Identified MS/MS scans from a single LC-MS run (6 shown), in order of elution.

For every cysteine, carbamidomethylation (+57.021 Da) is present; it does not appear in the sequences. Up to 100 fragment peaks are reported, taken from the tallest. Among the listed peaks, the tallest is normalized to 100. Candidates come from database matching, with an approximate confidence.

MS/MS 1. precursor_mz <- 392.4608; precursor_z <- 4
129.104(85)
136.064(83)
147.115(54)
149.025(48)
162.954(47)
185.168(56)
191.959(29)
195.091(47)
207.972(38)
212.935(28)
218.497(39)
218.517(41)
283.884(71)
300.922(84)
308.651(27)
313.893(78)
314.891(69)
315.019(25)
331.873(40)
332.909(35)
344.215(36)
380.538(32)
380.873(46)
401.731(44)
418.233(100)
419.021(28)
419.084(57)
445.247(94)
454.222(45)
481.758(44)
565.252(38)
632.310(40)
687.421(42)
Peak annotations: 147.115 y1 +K, 687.421 y6, 344.215 y6(2+), 401.731 y7(2+) +D, 445.247 y8(2+) +S, 195.091 b2 +GH, 565.252 b6, 129.104 y1-H2O
Candidate peptides:
1. GHQGGQLSDANNIKK (high)

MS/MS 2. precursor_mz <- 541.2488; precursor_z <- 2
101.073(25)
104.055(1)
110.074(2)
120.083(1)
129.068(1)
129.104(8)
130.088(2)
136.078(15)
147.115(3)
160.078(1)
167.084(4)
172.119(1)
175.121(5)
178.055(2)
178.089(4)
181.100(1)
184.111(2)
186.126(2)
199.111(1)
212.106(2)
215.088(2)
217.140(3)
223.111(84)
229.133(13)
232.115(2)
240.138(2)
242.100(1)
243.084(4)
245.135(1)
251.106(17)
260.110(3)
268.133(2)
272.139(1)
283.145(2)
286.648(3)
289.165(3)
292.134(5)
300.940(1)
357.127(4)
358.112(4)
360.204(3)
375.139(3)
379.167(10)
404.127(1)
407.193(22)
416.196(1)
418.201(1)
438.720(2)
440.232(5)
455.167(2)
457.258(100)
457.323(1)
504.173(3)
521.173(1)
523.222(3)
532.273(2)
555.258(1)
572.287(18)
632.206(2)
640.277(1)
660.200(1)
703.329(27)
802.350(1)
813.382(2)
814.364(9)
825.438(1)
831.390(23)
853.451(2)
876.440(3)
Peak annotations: 175.121 y1 +R, 289.165 y2 +N, 360.204 y3 +A, 457.258 y4 +P, 229.133 y4(2+), 572.287 y5 +D, 286.648 y5(2+), 703.329 y6 +M, 831.390 y7 +Q, 416.196 y7(2+), 251.106 b2 +SY, 379.167 b3 +Q, 272.139 y2-NH3, 440.232 y4-NH3, 555.258 y5-NH3, 813.382 y7-H2O, 814.364 y7-NH3, 407.193 y7-H2O(2+), 223.111 a2, 232.115 internal QM-CO, 260.110 internal QM, 283.145 internal PAN, 292.134 internal YQ, 375.139 internal QMD, 101.073 imm. Q, 104.055 imm. M, 136.078 imm. Y
Candidate peptides:
1. SYQMDPANR (very high)

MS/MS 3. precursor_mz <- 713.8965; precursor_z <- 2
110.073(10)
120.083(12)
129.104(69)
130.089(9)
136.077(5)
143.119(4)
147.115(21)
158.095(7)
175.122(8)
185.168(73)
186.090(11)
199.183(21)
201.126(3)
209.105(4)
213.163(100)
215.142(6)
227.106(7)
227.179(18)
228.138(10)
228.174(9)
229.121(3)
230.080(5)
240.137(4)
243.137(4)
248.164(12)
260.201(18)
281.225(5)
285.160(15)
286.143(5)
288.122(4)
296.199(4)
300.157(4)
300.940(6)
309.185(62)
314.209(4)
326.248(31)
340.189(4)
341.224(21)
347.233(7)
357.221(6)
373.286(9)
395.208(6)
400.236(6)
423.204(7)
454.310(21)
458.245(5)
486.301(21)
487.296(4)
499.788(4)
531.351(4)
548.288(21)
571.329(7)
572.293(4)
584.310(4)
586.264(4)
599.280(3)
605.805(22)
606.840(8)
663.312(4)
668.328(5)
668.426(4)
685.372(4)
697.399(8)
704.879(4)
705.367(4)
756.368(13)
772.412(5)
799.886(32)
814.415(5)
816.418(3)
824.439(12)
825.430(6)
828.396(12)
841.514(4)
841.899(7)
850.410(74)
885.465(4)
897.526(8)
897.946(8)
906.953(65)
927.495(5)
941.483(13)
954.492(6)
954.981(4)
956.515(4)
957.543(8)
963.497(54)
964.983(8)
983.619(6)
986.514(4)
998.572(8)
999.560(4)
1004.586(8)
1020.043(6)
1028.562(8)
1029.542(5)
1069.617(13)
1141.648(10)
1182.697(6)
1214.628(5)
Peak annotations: 147.115 y1 +K, 260.201 y2 +I, 486.301 y4 +PE, 841.514 y7 +EII, 1004.586 y8 +Y, 1141.648 y9 +H, 571.329 y9(2+), 606.840 y10(2+) +A, 286.143 b3 +VDA, 423.204 b4 +H, 586.264 b5 +Y, 828.396 b7 +EI, 941.483 b8 +I, 129.104 y1-H2O, 130.089 y1-NH3, 395.208 a4, 704.879 prec-H2O(2+), 705.367 prec-NH3(2+), 110.073 imm. H, 136.077 imm. Y
Candidate peptides:
1. VDAHYEIIPEIK (high)
Further peaks fit a co-eluting peptide: VKETGELSLLATTQHAIVTK [z=3] - 228.174 b2, 248.164 y2, 347.233 y3, 897.526 y8, 957.543 b9, 998.572 y9, 1069.617 y10, 1182.697 y11

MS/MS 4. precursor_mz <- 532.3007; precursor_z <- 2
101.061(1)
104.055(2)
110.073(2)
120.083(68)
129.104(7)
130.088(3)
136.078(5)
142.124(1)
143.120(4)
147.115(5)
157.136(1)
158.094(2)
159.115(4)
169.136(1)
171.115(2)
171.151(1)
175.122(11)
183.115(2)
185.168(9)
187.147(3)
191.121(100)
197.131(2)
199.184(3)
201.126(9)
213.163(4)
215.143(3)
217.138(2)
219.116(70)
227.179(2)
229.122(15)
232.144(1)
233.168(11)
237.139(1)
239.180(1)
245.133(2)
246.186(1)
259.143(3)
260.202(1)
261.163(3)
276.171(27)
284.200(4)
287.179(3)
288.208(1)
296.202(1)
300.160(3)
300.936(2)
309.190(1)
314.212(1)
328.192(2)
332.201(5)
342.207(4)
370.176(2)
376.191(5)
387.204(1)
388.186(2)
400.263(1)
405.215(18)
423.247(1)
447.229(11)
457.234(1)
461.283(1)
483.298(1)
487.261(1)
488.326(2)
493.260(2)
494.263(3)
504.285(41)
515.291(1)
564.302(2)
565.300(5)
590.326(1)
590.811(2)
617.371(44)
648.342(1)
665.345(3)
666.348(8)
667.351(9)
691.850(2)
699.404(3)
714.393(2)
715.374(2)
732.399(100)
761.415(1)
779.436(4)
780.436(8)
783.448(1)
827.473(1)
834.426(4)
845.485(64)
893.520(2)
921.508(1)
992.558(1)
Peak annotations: 175.122 y1 +R, 276.171 y2 +T, 405.215 y3 +E, 504.285 y4 +V, 617.371 y5 +I, 309.190 y5(2+), 732.399 y6 +D, 845.485 y7 +I, 423.247 y7(2+), 992.558 y8 +F, 219.116 b2 +AF, 332.201 b3 +I, 447.229 b4 +D, 158.094 y1-NH3, 259.143 y2-NH3, 387.204 y3-H2O, 388.186 y3-NH3, 487.261 y4-NH3, 714.393 y6-H2O, 715.374 y6-NH3, 827.473 y7-H2O, 191.121 a2, 185.168 internal IV-CO, 201.126 internal ID-CO, 213.163 internal IV, 229.122 internal ID, 233.168 internal FI-CO, 261.163 internal FI, 328.192 internal DIV, 342.207 internal IDI, 376.191 internal FID, 457.234 internal DIVE, 120.083 imm. F
Candidate peptides:
1. AFIDIVETR (very high)

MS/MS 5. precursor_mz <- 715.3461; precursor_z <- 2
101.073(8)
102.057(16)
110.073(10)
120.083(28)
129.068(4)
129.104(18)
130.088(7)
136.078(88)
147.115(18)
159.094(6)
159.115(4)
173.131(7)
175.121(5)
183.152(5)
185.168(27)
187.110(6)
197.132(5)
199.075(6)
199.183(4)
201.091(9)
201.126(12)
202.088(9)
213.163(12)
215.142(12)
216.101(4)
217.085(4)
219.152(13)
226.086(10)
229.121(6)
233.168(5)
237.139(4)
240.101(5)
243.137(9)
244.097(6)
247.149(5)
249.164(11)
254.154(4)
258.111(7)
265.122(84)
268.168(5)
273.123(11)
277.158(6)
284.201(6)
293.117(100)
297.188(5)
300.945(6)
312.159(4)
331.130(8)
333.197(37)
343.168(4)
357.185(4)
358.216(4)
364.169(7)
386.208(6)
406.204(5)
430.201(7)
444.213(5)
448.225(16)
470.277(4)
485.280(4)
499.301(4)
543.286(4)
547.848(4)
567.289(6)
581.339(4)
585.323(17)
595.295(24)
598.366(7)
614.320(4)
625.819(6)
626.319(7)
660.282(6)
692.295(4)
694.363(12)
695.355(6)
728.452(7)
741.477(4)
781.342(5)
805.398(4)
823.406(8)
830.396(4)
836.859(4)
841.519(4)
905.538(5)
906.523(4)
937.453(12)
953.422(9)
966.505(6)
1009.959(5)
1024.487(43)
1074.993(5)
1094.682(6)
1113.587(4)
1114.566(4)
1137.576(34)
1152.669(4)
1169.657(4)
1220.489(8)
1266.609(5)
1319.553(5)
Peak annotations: 147.115 y1 +K, 333.197 y2 +W, 448.225 y3 +D, 595.295 y4 +F, 694.363 y5 +V, 823.406 y6 +E, 937.453 y7 +N, 1024.487 y8 +S, 1137.576 y9 +I, 1266.609 y10 +E, 293.117 b2 +YE, 406.204 b3 +I, 129.104 y1-H2O, 130.088 y1-NH3, 805.398 y6-H2O, 265.122 a2, 173.131 internal IS-CO, 201.126 internal IS, 215.142 internal EI-CO, 216.101 internal NE-CO, 219.152 internal VF-CO, 226.086 internal NE-H2O, 229.121 internal EV, 243.137 internal EI, 244.097 internal NE, 247.149 internal VF, 331.130 internal SNE, 343.168 internal NEV, 430.201 internal SNEV, 444.213 internal EISN, 102.057 imm. E, 120.083 imm. F, 136.078 imm. Y, 159.094 imm. W
Candidate peptides:
1. YEISNEVFDWK (very high)

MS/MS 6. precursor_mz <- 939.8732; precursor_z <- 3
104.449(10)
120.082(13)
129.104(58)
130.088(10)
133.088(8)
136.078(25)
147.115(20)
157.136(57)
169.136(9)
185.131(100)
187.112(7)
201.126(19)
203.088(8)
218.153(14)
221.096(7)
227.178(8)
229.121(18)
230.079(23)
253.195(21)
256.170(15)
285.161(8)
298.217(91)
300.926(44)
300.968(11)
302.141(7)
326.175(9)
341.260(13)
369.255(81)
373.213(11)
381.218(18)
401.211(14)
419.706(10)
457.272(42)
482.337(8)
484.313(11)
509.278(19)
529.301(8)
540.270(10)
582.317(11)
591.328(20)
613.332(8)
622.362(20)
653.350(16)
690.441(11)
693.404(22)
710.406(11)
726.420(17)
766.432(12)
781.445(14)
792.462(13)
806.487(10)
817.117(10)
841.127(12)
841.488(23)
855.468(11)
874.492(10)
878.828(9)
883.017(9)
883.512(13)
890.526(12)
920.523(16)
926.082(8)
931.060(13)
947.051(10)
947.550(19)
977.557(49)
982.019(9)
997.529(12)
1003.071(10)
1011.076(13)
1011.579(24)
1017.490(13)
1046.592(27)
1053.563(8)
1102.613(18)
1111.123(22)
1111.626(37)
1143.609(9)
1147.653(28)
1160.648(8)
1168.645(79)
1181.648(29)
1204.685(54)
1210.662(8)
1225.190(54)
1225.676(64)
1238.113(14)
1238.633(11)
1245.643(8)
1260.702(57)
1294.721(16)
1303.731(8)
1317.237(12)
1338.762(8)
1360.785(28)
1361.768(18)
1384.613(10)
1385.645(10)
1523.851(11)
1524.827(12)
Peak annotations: 147.115 y1 +K, 726.420 y6, 855.468 y7 +E, 1210.662 y10 +EII, 1338.762 y11 +K, 883.017 y15(2+), 947.051 y16(2+) +Q, 1011.076 y17(2+) +Q, 1111.123 y19(2+) +EA, 1168.645 y20(2+) +D, 1225.190 y21(2+) +L, 1260.702 y22(2+) +A, 1317.237 y23(2+) +I, 185.131 b2 +AL, 298.217 b3 +I, 369.255 b4 +A, 482.337 b5 +L, 1053.563 b10, 1046.592 b19(2+), 129.104 y1-H2O, 130.088 y1-NH3, 874.492 y15-NH3(2+), 1102.613 y19-NH3(2+), 157.136 a2, 341.260 a4, 883.512 y15(2+)+i, 947.550 y16(2+)+i, 1011.579 y17(2+)+i, 1111.626 y19(2+)+i
Candidate peptides:
1. ALIALDEAQQAELLKEIIEHELTVK (very high)
Further peaks fit a co-eluting peptide: VSDVKPGQWLAIYGVGGLGNLALQYAK [z=3] - 187.112 b2, 218.153 y2, 302.141 b3, 381.218 y3, 509.278 y4, 529.301 b5, 622.362 y5, 693.404 y6, 806.487 y7, 977.557 y9, 1147.653 y11, 1181.648 b11, 1204.685 y12, 1294.721 b12

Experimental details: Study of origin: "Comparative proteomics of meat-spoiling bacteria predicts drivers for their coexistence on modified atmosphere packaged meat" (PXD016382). Sample conditions: material: bacterial cells; medium: meat simulation medium; time: exponential growth phase. The proteins were cleaved with trypsin. Which instrument and fragmentation? Q Exactive HF-X and HCD.